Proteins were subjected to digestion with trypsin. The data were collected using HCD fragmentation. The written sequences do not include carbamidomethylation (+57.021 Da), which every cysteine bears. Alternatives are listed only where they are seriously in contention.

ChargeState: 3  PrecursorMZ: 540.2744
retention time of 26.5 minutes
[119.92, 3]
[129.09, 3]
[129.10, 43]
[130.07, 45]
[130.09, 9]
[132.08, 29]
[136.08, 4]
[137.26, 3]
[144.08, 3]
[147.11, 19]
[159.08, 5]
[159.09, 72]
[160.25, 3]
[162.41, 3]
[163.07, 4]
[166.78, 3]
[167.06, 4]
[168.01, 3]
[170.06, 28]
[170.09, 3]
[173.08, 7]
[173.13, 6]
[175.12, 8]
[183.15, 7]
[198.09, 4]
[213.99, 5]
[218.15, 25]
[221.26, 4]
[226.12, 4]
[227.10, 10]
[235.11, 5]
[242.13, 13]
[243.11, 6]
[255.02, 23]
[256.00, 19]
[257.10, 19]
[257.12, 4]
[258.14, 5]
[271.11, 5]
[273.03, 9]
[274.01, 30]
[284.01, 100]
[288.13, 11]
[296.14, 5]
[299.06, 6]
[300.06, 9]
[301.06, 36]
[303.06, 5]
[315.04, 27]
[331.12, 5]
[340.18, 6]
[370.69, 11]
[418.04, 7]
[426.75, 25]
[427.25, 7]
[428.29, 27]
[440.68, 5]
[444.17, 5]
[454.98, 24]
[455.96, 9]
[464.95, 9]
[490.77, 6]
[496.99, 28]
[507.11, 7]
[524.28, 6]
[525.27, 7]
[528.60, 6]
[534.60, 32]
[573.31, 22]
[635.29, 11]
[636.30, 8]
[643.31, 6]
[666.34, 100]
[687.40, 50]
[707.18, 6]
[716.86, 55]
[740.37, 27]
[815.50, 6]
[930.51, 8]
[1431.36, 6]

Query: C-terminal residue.
That is lysine (K).

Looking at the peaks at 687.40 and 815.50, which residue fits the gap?
The separation is 128.10, consistent with lysine (K) at residue mass 128.09.

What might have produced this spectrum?
#1 WTGETNDKSTAPIAK (prob. 0.99)

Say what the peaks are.
y1 +K 147.11, y2 +A 218.15, y4 +PI 428.29, y7 +STA 687.40, y8 +K 815.50, y11²⁺ +TND 573.31, y13²⁺ +GE 666.34, y14²⁺ +T 716.86, b2 +WT 288.13, y1-H2O 129.10, y1-NH3 130.09, prec-NH3³⁺ 534.60, int(TND) 331.12, W immonium 159.09

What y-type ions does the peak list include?
y1, y2, y4, y7, y8, y11, y13 and y14.

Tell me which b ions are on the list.
b2.